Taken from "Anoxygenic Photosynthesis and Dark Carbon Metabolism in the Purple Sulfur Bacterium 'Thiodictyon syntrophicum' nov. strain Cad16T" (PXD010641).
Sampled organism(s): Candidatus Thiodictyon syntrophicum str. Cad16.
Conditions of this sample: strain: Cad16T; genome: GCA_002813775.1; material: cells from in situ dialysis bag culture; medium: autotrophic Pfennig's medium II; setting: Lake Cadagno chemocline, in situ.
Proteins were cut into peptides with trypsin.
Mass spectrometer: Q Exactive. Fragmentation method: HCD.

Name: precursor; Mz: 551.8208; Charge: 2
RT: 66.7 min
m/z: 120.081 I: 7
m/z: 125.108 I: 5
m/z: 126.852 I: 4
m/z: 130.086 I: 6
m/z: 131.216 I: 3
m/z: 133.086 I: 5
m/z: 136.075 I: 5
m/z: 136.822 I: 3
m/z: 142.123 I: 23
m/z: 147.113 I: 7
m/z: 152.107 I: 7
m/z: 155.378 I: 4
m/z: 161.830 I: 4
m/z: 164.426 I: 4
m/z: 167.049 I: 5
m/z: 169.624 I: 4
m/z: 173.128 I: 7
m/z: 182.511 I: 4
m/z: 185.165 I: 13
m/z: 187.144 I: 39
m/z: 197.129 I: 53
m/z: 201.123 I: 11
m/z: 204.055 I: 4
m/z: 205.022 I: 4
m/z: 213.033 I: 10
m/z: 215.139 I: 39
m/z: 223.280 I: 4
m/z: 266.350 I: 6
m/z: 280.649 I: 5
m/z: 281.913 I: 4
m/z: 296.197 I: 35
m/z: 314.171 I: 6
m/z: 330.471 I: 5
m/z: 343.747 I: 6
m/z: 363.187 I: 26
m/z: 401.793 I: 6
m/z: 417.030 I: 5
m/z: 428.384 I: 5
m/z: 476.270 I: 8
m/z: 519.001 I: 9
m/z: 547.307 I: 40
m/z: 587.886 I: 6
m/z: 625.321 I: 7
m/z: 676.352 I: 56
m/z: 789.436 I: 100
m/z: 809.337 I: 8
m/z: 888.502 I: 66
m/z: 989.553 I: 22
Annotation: y1 147.11, y3 363.19, y4 476.27, y5 547.31, y6 676.35, y7 789.44, y8 888.50, y9 989.55, b2 215.14, y1-NH3 130.09, b2-H2O 197.13, b3-H2O 296.20, a2 187.14, int TV-CO 173.13, int TV 201.12, int LEA 314.17
Ranking:
- LTVLEALSEK (99%)
Modifications: none; Formula: C49H87N11O17; Explained intensity: 73%; Bond coverage: 8 of 9; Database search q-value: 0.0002; Species: Candidatus Thiodictyon; Stretches of unproven order: S8-E9